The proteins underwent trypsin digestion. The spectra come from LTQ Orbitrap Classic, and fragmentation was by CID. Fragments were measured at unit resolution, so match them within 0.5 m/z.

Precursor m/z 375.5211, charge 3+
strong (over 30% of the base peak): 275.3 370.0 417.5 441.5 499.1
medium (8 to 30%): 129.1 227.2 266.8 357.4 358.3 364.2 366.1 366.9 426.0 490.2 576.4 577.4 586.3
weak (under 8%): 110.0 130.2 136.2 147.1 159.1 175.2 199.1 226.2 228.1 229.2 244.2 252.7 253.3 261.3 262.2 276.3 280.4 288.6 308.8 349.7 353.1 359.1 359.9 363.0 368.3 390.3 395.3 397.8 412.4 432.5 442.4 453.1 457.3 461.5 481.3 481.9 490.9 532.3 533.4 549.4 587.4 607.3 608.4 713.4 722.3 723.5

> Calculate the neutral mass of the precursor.
Neutral mass: 1123.541 Da; formula: (m/z − 1.00728) × 3.

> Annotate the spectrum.
* 147.1 = y1
* 275.3 = y3
* 390.3 = y4
* 576.4 = y5
* 713.4 = y6
* 357.4 = y6++
* 441.5 = y8++
* 499.1 = y9++
* 244.2 = b2
* 412.4 = b4
* 549.4 = b5
* 368.3 = b6++
* 426.0 = b7++
* 129.1 = y1-H2O
* 226.2 = b2-H2O
* 227.2 = b2-NH3
* 395.3 = b4-NH3
* 490.2 = b9++ or y9-H2O++
* 370.0 = p-H2O+++
* 159.1 = W immonium
* 577.4 = y5 13C

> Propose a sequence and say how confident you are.
  KDPAHWDAGK | 99%

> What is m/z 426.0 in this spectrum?
m/z 426.0, ion b7++, the first 7 residues (KDPAHWD), charge 2+.

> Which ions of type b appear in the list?
b2, b4, b5, b6 and b7.